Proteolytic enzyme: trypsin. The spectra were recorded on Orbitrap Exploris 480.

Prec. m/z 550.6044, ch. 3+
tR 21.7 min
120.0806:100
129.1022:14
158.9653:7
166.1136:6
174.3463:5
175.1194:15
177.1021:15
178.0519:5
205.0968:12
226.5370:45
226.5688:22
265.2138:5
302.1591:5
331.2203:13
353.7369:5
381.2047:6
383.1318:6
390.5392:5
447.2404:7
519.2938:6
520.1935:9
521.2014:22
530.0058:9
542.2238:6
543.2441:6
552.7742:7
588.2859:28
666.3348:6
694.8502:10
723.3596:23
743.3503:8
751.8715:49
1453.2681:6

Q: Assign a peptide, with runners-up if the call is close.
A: FGGGGVAGASETNVDRR
Conf.: 99%
Alternatives: nothing close

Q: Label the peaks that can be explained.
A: 120.08 is F immonium, 751.87 is y16++, 588.29 is y11++, 723.36 is y15++, 175.12 is y1, 177.10 is a2, 331.22 is y2, 205.10 is b2, 694.85 is y14++, 743.35 is b10-H2O, 552.77 is y10++, 666.33 is y13++, 166.11 is y2++

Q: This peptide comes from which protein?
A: Matrin-type domain-containing protein (DAEQUDRAFT_720293, A0A165UL64, Daedalea quercina), residues 11 to 27; it is shared, with other genes numbering 1.